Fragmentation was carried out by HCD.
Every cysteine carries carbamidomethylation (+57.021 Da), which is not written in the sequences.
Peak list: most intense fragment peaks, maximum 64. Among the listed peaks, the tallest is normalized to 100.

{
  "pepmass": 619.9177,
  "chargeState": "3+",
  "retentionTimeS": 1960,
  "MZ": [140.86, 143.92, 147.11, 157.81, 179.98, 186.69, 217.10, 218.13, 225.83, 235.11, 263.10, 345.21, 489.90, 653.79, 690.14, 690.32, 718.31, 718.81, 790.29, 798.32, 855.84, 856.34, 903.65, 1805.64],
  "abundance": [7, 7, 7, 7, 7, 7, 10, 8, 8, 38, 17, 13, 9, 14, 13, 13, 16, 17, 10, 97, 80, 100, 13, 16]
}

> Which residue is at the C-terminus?
K, that is, lysine.

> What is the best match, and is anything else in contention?
FDCEDRTDEANCPTK, 0.99

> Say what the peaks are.
147.11 = y1; 235.11 = a2; 263.10 = b2; 345.21 = y3; 653.79 = y11^2+; 690.32 = y6; 718.31 = y12^2+; 718.81 = y12^2+ 13C; 798.32 = y13^2+; 855.84 = y14^2+; 856.34 = y14^2+ 13C

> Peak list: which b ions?
b2.

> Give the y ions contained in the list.
y1, y3, y6, y11, y12, y13 and y14.

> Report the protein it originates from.
Basement membrane-specific heparan sulfate proteoglycan core protein (HSPG2, P98160), residues 348 to 362.